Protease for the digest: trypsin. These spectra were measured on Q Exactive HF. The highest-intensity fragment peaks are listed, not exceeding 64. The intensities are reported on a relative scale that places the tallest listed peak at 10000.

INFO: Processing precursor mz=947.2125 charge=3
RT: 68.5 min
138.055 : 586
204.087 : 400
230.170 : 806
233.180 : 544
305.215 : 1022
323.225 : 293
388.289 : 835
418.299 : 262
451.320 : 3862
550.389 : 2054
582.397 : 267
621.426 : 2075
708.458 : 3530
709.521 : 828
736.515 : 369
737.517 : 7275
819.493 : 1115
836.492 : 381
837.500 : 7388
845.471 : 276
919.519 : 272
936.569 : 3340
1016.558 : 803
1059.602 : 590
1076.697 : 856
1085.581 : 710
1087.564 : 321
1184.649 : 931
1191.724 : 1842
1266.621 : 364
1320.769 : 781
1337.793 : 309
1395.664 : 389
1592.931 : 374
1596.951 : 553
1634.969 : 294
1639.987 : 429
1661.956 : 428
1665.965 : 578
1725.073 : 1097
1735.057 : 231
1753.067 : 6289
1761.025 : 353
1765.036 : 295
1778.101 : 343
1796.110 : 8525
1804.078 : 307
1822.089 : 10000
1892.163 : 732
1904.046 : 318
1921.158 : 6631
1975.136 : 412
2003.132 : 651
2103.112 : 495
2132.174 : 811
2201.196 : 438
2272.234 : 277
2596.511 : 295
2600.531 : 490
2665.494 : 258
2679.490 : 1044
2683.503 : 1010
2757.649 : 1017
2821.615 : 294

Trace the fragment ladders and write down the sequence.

The precursor's neutral mass is 2838.616 Da, given m/z 947.2125 and charge 3+.

y-ion ladder, read starting at the C-terminus, from H2O plus a proton (19.018):
y1 451.320: +432.302 = K(+304.21)
y2 550.389: +99.069 = V
y3 621.426: +71.037 = A
y4 708.458: +87.032 = S
y5 837.500: +129.042 = E
y6 936.569: +99.069 = V
y7 1087.564: +150.995 = C(+47.98)
y(n) 2103.112: +1015.548 = an open gap
The whole peptide (MH+) lies 736.51 above the last y ion, matching K(+304.21) with the terminal +304.21

b series (read from the N-terminus; start 1.007, a proton):
b1 737.517: +736.510 = K(+304.21) with the terminal +304.21
b(n) 1076.697: +339.180 = an open gap
b(n) 1191.724: +115.027 = D
b(n) 1320.769: +129.045 = E
b(n) 1753.067: +432.298 = K(+304.21)
b(n) 1904.046: +150.979 = C(+47.98)
b(n) 2003.132: +99.086 = V
b(n) 2132.174: +129.042 = E

What the steps support is [+304.2071]-K[+304.2071](339.180 Da)DEK[+304.2071]C[+47.9847]VESAVK[+304.2071]; they leave the rest open.

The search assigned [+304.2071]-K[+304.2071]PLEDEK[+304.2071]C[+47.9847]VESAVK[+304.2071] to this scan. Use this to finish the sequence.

- PLE: calculated 339.179, observed 339.180
The peptide's calculated mass is 2838.615 Da.

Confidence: 0.90
Peak labels: 451.320 = y1 | 550.389 = y2 | 621.426 = y3 | 708.458 = y4 | 837.500 = y5 | 936.569 = y6 | 1087.564 = y7 | 2103.112 = y13 | 737.517 = b1 | 1076.697 = b4 | 1191.724 = b5 | 1320.769 = b6 | 1753.067 = b7 | 1904.046 = b8 | 2003.132 = b9 | 2132.174 = b10 | 819.493 = y5-H2O | 1735.057 = b7-H2O | 2201.196 = b11-H2O | 2272.234 = b12-H2O | 709.521 = a1 | 1725.073 = a7 | 1975.136 = a9 | 1016.558 = PLEDEK[+304.2071] internal | 305.215 = cleaved tag